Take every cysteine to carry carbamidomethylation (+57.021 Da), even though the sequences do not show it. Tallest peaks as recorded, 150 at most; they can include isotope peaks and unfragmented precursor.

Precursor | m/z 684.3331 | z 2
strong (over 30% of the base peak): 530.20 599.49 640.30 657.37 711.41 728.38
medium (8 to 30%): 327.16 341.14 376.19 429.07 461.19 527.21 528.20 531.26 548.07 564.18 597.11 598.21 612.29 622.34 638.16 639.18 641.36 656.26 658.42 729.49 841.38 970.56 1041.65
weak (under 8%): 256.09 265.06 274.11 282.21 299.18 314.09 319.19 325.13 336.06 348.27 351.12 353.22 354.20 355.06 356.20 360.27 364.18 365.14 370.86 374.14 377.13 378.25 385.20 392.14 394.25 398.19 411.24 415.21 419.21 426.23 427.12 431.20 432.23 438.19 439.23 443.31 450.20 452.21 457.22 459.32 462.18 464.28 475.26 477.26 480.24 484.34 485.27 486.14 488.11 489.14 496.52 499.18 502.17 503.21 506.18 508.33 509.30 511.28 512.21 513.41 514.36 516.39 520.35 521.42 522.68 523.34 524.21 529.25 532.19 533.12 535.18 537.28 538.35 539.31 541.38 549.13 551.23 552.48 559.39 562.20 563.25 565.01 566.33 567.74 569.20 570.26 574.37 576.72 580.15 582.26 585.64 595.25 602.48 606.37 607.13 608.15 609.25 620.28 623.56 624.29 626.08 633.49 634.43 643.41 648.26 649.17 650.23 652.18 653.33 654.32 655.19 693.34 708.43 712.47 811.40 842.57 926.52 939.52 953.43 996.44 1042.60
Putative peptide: YYAEIAPEAGQR, firm, 99%
Elemental formula: C61H90N16O20
Theoretical neutral mass: 1366.6517 Da
Intensity explained: 39%
Backbone bonds with an ion: 7 of 11
Organism: Trypanosoma cruzi
Order taken from the database: P7-E8, G10-R12
Assignments:
ion	m/z
y3	360.27
y4	431.20
y6	657.37
y7	728.38
y8	841.38
y9	970.56
y10	1041.65
b2	327.16
b3	398.19
b4	527.21
b5	640.30
b6	711.41
b5-H2O	622.34
b6-H2O	693.34
a2	299.18
a5	612.29
b5 M+1	641.36
y6 M+1	658.42
b6 M+1	712.47
y7 M+1	729.49
y8 M+1	842.57
y10 M+1	1042.60

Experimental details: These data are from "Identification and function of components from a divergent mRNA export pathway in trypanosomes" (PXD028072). The sample under study is from Trypanosoma cruzi Dm28c. Conditions of this sample: strain: Dm28c; treatment: pull-down bait TceIF4AIII. The protease here was trypsin. Run on LTQ Orbitrap XL ETD. Fragment m/z values are accurate only to about 0.5.